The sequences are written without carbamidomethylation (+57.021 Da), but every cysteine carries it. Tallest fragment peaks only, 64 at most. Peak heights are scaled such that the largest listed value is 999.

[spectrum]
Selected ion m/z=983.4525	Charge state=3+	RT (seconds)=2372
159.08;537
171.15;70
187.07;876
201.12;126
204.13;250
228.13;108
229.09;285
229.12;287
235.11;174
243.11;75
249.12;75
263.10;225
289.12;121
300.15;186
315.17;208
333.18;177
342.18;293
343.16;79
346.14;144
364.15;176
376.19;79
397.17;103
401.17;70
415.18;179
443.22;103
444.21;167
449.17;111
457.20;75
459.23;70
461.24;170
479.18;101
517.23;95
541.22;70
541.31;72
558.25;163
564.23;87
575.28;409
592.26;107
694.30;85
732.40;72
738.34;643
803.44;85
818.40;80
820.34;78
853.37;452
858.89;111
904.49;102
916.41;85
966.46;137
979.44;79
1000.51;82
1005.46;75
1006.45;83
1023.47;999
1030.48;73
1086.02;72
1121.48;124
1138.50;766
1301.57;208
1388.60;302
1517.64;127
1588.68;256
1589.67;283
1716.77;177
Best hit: GELDFTDINNIKAESYN[+0.9840]GLDYNQEGK
Probability correct: 99%
Mods: deamidation on N17
Molecular formula: C127H190N32O49
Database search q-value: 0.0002
Protein match: Uncharacterized protein (Fjoh_2051, A5FI91)
Location: 28-53
Ion assignments:
a2 159.08
b2 187.07
int. LD-CO 201.12
y2 204.13
int. IN 228.13
int. NN 229.09
int. LD 229.12
int. DF-CO 235.11
int. NQ 243.11
int. FT 249.12
int. DF 263.10
b3 300.15
y3-H2O 315.17
y3 333.18
int. INN 342.18
int. DIN 343.16
int. DFT-H2O 346.14
int. DFT 364.15
int. LDF 376.19
b4-H2O 397.17
int. N[+0.9840]GLD 401.17
b4 415.18
y4-H2O 443.22
y4-NH3 444.21
int. DINN 457.20
y4 461.24
int. DFTD 479.18
y5-NH3 558.25
y5 575.28
y6 738.34
y7 853.37
y15++ 858.89
y8 966.46
y9-NH3 1006.45
y9 1023.47
y19++ 1086.02
y10-NH3 1121.48
y10 1138.50
y11 1301.57
y12 1388.60
y13 1517.64
y14 1588.68
y14 13C 1589.67
y15 1716.77

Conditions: This one is from Flavobacterium johnsoniae UW101. The sample: strain: UW101; extract: SDS-PAGE gel bands, trypsin digest. Peptides were produced with trypsin as the protease. What were the spectra measured on? Orbitrap Fusion Lumos.